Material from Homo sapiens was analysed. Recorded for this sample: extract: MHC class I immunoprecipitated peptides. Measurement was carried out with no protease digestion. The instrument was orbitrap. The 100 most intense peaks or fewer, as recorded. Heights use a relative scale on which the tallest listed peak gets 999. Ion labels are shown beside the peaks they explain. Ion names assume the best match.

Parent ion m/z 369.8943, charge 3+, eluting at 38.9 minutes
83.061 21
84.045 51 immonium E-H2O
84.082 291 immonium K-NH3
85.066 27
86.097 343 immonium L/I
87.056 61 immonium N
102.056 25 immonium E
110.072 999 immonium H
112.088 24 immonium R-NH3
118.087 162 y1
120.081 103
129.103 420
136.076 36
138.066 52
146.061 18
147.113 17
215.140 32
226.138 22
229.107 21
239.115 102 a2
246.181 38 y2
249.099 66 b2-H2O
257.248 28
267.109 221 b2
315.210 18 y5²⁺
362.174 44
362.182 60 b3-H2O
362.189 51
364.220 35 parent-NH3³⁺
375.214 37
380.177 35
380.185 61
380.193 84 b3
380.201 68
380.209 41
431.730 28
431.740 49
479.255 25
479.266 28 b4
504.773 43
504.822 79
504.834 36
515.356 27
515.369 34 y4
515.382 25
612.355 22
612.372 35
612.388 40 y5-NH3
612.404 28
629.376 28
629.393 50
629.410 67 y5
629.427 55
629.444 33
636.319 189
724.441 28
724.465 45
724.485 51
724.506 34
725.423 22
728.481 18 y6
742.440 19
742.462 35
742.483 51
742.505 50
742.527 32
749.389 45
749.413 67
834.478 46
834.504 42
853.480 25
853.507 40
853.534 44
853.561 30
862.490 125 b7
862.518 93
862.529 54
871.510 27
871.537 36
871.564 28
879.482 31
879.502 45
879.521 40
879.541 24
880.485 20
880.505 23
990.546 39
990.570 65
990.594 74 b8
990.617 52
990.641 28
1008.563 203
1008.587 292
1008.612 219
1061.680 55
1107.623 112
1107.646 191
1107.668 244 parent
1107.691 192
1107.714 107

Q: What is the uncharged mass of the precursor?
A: Using (m/z − 1.00728) × 3, the mass is 1106.661 Da.

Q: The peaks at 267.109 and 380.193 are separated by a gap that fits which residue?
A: The match is leucine or isoleucine (L/I): gap 113.084, residue mass 113.084.

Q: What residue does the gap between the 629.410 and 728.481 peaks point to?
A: Delta = 99.071; match: valine (V) (residue mass 99.068).

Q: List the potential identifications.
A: HELVNIRKV (prob. 0.98)